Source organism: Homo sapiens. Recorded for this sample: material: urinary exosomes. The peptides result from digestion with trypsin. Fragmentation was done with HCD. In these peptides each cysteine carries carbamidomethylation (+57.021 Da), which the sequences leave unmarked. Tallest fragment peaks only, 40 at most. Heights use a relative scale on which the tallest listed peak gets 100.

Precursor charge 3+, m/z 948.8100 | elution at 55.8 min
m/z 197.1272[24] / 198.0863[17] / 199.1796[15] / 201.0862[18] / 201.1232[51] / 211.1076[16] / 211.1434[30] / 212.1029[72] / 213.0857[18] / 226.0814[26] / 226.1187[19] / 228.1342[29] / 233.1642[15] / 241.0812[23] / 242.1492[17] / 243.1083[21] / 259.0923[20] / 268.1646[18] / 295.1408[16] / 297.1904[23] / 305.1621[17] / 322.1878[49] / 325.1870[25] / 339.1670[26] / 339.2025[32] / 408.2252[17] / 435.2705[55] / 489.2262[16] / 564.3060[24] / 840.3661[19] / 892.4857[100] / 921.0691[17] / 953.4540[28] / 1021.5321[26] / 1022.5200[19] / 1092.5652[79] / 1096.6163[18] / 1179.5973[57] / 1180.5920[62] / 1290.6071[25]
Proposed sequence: GGPLQEEEIWAVLNQSAESLQELFR as its M+1 isotope (strong, 90%)
Modifications: none
Monoisotopic mass: 2842.4137 Da
Bonds covered: 11 of 24
From protein: Tyrosine-protein phosphatase non-receptor type 13 (PTPN13, Q12923)
Position in protein: 13-37
Organism: Homo sapiens
Measured neutral mass: 2843.408 Da (M+1 peak)
Order not fixed by the main ion series: G1-P3, Q5-E8, W10-Q15, S19-Q21, F24-R25
Marked peaks: 201.0862 (internal AE); 201.1232 (internal SL); 211.1434 (internal PL); 212.1029 (b(3)); 228.1342 (internal LN); 241.0812 (internal EE-H2O); 242.1492 (internal LQ); 243.1083 (internal NQ); 259.0923 (internal EE); 268.1646 (internal GPL); 297.1904 (a(4)); 305.1621 (y(2)-NH3); 322.1878 (y(2)); 325.1870 (b(4)); 339.2025 (internal PLQ); 435.2705 (y(3)); 564.3060 (y(4)); 840.3661 (b(8)); 892.4857 (y(7)); 953.4540 (b(9)); 1021.5321 (y(8)); 1092.5652 (y(9)); 1179.5973 (y(10)); 1180.5920 (y(10) 13C)